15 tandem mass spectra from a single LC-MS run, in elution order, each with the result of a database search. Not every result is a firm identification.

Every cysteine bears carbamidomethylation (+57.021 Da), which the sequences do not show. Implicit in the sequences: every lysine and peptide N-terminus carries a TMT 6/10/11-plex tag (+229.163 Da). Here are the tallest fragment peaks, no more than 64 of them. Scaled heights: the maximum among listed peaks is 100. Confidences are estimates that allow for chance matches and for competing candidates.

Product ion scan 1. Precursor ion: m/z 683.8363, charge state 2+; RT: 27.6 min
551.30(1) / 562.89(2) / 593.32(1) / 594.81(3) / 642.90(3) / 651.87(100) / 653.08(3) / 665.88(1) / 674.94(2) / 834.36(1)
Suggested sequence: M[Oxidation]RPGEATLSC
How sure: 90%
Matched intensity: 4%; Bonds covered: 1 of 9; Observed mass: 1365.658 Da
Fragment assignments:
m/z 594.81: b9++
m/z 674.94: precursor-H2O++

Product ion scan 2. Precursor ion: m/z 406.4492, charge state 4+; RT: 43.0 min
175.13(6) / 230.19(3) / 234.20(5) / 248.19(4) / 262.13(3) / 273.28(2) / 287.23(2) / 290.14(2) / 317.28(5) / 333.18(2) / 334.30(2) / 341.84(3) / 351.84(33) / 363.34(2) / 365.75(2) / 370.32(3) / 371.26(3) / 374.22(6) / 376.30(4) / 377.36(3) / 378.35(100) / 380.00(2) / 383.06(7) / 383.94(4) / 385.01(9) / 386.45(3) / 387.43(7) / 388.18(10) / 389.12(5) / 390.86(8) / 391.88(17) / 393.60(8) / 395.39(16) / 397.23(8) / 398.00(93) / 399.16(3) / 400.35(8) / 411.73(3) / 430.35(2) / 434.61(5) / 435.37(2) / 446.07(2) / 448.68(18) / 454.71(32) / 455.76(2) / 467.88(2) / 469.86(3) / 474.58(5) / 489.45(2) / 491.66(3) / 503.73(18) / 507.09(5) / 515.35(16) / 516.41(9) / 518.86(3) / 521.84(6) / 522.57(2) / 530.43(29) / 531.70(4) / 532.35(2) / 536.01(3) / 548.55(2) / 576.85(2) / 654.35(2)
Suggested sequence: unassigned
Observed mass: 1621.768 Da

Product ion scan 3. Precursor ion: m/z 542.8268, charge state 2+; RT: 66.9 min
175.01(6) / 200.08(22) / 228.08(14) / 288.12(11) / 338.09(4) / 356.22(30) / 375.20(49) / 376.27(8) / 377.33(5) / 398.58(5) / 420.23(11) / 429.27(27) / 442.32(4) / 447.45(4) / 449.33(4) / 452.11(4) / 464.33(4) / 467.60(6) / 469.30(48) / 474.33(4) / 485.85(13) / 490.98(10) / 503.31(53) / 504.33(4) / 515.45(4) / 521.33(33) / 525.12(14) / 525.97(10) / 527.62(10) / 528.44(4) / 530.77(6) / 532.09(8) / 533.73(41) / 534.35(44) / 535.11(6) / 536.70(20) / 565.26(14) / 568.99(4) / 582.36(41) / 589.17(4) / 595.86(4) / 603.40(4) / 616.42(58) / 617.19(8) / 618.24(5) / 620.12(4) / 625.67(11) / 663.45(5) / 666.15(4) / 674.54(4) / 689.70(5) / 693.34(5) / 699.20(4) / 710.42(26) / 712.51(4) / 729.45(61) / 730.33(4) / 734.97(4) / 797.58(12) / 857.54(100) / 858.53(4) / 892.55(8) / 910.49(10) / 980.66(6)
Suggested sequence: unidentified
Observed mass: 1083.639 Da

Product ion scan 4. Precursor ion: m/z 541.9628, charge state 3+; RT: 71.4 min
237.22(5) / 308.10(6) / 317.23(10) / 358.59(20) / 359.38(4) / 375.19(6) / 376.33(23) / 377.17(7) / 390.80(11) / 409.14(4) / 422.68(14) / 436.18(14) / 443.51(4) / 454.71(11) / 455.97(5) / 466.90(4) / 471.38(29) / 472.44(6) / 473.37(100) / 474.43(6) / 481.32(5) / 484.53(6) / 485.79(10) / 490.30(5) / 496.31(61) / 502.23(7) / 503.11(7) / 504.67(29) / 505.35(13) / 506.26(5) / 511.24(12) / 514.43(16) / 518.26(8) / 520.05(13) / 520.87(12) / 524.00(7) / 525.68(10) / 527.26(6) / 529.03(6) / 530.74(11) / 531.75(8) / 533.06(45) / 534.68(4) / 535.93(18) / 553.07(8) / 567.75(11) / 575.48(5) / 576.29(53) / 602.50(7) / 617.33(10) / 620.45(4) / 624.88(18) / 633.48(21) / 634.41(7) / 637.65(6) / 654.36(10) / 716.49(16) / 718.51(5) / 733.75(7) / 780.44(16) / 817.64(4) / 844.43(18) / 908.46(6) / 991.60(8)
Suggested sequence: VGCAVQFCPK
How sure: 99%
Matched intensity: 56%; Bonds covered: 6 of 9; Observed mass: 1622.867 Da
Fragment assignments:
m/z 376.33: y1
m/z 473.37: y2
m/z 237.22: y2++
m/z 633.48: y3
m/z 317.23: y3++
m/z 780.44: y4
m/z 390.80: y4++
m/z 908.46: y5
m/z 454.71: y5++
m/z 504.67: y6++
m/z 617.33: b4
m/z 716.49: b5
m/z 358.59: b5++
m/z 844.43: b6
m/z 422.68: b6++
m/z 991.60: b7
m/z 496.31: b7++
m/z 576.29: b8++
m/z 624.88: b9++
m/z 518.26: a3
m/z 377.17: y1 M+1
m/z 474.43: y2 M+1
m/z 634.41: y3 M+1

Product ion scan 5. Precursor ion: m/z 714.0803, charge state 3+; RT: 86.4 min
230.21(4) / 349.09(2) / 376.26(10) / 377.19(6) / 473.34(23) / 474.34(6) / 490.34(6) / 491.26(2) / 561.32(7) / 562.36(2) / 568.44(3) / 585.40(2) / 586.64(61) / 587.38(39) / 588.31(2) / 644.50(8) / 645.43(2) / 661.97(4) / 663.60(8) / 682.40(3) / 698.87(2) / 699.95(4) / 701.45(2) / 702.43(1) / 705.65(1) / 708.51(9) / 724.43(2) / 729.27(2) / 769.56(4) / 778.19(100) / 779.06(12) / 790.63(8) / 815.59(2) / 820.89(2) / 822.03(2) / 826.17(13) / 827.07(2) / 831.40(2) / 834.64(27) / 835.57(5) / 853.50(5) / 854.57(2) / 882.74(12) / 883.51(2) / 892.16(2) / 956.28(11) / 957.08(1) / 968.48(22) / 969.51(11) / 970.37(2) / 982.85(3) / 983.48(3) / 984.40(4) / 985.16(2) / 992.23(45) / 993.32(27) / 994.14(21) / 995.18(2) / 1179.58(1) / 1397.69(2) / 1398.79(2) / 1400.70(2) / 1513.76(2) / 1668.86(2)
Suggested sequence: AQRVNSTTEANIHLK
How sure: 25%
Alternatives: FLAPYTTFSRIHTK (5%)
Another sequence also explains some of the peaks.
Observed mass: 2139.219 Da
Fragment assignments (first sequence):
m/z 376.26: y1
m/z 853.50: y5
m/z 729.27: y11++
m/z 778.19: y12++
m/z 585.40: b3
m/z 644.50: b10++
m/z 826.17: b13++
m/z 882.74: b14++
m/z 769.56: y12-H2O++
m/z 568.44: b3-NH3
m/z 968.48: b7-H2O
m/z 708.51: precursor-H2O+++
m/z 854.57: y5 M+1
m/z 969.51: b7-H2O M+1

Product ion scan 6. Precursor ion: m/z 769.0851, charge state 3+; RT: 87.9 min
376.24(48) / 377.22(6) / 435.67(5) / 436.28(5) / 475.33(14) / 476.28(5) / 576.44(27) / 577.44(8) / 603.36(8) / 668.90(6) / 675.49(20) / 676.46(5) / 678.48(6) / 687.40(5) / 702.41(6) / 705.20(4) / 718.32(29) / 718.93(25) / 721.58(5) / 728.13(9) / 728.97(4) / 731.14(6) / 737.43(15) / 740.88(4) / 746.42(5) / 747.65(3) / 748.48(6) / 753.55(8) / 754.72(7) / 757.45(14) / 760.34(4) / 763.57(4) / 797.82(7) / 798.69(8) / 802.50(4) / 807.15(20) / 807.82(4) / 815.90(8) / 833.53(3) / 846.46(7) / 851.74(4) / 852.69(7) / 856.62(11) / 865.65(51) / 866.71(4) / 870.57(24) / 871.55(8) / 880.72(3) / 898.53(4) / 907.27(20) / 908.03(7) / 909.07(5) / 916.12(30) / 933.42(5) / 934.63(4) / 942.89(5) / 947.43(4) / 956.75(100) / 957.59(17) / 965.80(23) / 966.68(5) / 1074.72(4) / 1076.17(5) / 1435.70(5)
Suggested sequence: MCISSTGNAGQVPAVGGIK
How sure: 90%
Matched intensity: 39%; Bonds covered: 6 of 18; Observed mass: 2304.233 Da
Fragment assignments:
m/z 376.24: y1
m/z 603.36: y4
m/z 702.41: y5
m/z 870.57: y7
m/z 576.44: b9++
m/z 668.90: b11++
m/z 1435.70: b12
m/z 718.32: b12++
m/z 802.50: b14++
m/z 965.80: b18++
m/z 956.75: b18-H2O++
m/z 377.22: y1 M+1
m/z 871.55: y7 M+1

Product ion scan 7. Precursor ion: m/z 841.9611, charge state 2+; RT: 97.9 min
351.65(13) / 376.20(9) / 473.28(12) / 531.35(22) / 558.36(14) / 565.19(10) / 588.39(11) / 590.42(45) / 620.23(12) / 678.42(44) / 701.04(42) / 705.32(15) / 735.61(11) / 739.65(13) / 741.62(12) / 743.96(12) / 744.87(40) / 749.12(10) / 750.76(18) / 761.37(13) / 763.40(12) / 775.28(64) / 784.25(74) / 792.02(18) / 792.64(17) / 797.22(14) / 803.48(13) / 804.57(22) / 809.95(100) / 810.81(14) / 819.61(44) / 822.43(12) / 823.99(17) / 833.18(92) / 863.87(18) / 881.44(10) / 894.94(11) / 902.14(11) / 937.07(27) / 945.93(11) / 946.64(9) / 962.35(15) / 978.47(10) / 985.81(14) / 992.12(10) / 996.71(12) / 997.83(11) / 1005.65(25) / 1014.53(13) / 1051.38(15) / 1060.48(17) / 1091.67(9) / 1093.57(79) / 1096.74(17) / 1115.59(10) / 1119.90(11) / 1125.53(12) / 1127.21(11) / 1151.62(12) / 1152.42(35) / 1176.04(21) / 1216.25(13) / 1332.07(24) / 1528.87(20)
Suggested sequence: no peptide assigned
Observed mass: 1681.908 Da

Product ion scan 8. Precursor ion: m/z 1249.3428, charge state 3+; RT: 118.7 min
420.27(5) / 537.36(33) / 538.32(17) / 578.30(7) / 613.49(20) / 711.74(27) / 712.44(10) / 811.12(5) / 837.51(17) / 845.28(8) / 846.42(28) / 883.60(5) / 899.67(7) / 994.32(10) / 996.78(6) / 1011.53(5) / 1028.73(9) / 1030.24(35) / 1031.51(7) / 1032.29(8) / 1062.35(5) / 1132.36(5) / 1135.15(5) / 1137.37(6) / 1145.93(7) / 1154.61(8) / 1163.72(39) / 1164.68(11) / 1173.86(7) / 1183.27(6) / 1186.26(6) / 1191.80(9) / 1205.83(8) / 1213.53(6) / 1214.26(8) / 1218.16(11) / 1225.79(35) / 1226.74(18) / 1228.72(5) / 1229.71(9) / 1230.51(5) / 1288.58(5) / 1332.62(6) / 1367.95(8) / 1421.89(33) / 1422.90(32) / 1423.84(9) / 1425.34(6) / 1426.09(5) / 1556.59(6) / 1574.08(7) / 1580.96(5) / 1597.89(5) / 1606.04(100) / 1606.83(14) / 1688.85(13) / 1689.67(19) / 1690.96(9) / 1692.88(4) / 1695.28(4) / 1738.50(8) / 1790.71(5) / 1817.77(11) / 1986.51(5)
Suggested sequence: KPAAGLSAAPVPTAPAAGAPLM[Oxidation]DFGNDFVPPAPR
How sure: 90%
Matched intensity: 36%; Bonds covered: 10 of 33; Observed mass: 3745.007 Da
Fragment assignments:
m/z 537.36: y5
m/z 1688.85: y15
m/z 1028.73: y20++
m/z 883.60: b5
m/z 996.78: b6
m/z 1225.79: b9
m/z 613.49: b9++
m/z 1421.89: b11
m/z 711.74: b11++
m/z 1690.96: b14
m/z 846.42: b14++
m/z 994.32: b18++
m/z 1135.15: b21++
m/z 1367.95: b25++
m/z 1226.74: b9 M+1
m/z 1422.90: b11 M+1

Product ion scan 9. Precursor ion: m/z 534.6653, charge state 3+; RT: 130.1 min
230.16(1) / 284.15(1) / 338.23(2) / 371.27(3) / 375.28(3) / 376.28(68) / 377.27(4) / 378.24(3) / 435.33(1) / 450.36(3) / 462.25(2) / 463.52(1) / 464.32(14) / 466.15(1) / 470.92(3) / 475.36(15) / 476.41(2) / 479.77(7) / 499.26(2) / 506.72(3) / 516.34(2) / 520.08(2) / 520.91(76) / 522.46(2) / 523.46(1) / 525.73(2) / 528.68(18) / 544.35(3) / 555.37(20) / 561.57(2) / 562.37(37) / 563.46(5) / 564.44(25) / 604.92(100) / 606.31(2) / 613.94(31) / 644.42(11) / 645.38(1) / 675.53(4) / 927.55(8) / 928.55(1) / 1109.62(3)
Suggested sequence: unknown
Observed mass: 1600.974 Da

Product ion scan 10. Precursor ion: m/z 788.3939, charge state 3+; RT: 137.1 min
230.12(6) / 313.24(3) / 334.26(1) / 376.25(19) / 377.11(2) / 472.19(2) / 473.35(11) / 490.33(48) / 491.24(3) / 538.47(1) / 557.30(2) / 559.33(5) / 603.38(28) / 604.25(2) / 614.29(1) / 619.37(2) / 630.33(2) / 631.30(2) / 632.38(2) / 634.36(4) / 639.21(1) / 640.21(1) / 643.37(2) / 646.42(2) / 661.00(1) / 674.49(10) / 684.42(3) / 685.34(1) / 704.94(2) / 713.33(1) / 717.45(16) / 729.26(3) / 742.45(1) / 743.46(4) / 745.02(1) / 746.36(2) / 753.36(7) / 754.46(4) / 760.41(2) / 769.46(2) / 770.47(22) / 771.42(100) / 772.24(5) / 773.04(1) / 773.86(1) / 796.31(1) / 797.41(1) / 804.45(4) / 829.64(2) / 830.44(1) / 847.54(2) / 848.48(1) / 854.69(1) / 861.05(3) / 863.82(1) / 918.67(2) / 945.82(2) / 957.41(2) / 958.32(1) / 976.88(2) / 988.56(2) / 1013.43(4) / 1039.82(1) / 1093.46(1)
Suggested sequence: no peptide assigned
Observed mass: 2362.160 Da

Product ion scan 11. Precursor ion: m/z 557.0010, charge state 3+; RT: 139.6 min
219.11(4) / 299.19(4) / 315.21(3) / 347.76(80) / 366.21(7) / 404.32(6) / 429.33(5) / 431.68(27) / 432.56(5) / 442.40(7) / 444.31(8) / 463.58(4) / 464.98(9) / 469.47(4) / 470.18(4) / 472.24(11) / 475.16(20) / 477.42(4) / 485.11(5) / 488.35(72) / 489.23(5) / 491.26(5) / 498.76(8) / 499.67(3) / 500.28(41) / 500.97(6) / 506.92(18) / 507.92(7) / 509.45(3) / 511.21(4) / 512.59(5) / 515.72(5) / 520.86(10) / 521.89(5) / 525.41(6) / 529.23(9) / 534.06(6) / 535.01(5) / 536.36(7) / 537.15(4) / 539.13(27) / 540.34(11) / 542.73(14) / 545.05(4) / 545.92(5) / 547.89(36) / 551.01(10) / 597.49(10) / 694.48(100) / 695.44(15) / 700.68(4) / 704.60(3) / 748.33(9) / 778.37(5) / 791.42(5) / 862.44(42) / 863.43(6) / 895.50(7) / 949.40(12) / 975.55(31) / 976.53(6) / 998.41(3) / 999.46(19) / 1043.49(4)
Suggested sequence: GLFEDALPPIVLR
How sure: 90%
Matched intensity: 55%; Bonds covered: 6 of 12; Observed mass: 1667.981 Da
Fragment assignments:
m/z 500.28: y4
m/z 597.49: y5
m/z 299.19: y5++
m/z 694.48: y6
m/z 347.76: y6++
m/z 404.32: y7++
m/z 791.42: b5
m/z 862.44: b6
m/z 431.68: b6++
m/z 975.55: b7
m/z 488.35: b7++
m/z 748.33: b12++
m/z 551.01: precursor-H2O+++
m/z 695.44: y6 M+1
m/z 863.43: b6 M+1
m/z 976.53: b7 M+1

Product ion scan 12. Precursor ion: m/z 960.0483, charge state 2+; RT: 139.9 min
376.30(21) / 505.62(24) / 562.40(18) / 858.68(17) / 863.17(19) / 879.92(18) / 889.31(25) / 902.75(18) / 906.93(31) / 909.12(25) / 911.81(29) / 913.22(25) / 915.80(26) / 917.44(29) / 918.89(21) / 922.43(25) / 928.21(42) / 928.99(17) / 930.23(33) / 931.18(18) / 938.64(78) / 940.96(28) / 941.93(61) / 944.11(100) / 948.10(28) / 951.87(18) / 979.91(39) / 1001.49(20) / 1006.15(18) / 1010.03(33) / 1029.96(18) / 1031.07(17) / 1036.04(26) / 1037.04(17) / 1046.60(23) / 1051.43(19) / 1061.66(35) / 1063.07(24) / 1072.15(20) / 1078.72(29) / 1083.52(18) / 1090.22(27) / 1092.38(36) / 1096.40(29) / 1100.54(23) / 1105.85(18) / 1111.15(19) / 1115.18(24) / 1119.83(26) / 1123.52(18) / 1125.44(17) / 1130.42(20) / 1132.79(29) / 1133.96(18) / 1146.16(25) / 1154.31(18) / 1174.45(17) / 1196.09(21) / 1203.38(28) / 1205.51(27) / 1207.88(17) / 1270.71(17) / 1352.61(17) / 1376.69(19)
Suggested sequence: AELTTLLEQWEK
How sure: 90%
Matched intensity: 7%; Bonds covered: 4 of 11; Observed mass: 1918.082 Da
Fragment assignments:
m/z 376.30: y1
m/z 1061.66: y6
m/z 1376.69: y9
m/z 858.68: b6
m/z 1100.54: b8

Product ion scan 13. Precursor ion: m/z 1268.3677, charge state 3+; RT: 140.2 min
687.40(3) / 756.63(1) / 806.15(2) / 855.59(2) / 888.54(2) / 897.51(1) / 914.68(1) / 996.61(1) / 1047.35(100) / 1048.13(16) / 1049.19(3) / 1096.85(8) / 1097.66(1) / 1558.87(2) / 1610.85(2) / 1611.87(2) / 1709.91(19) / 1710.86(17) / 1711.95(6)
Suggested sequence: none found
Observed mass: 3802.081 Da

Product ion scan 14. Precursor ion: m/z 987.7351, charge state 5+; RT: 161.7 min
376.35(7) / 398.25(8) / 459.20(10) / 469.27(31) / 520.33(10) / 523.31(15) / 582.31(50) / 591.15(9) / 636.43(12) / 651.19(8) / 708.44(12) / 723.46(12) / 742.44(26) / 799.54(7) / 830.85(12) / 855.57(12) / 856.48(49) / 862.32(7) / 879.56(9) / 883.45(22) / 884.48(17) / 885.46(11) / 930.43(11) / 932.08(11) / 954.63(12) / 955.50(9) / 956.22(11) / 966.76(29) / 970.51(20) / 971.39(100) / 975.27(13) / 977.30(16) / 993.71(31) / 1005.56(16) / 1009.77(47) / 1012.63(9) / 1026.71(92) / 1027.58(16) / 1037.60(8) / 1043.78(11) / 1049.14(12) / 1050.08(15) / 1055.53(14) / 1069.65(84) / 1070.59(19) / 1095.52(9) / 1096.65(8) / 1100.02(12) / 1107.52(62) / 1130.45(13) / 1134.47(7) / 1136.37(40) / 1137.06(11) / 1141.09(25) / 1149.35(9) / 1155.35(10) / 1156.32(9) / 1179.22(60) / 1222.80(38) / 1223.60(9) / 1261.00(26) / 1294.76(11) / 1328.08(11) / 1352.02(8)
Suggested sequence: no peptide assigned
Observed mass: 4933.639 Da

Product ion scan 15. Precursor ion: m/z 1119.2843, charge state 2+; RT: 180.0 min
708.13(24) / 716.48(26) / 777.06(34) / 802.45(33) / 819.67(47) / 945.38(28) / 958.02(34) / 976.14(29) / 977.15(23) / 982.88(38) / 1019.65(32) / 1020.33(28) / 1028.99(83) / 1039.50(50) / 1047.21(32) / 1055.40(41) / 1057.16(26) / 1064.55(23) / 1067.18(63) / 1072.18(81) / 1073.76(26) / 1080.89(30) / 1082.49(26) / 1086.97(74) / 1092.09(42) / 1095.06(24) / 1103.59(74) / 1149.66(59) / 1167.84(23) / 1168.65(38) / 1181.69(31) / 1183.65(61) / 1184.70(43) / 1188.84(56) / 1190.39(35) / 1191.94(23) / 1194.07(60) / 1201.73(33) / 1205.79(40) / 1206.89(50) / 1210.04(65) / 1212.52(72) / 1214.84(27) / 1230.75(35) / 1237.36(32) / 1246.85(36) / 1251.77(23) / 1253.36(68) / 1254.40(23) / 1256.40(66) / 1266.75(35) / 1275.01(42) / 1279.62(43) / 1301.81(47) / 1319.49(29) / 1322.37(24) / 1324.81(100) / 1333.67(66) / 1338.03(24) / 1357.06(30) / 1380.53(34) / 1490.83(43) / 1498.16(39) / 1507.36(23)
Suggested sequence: unidentified
Observed mass: 2236.554 Da

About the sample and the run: The origin of the sample is Homo sapiens. The sample: fraction: 17. The digesting enzyme was trypsin. The instrument was Orbitrap Fusion Lumos, and the fragmentation method was CID. Expect fragment mass errors of up to 0.5 m/z.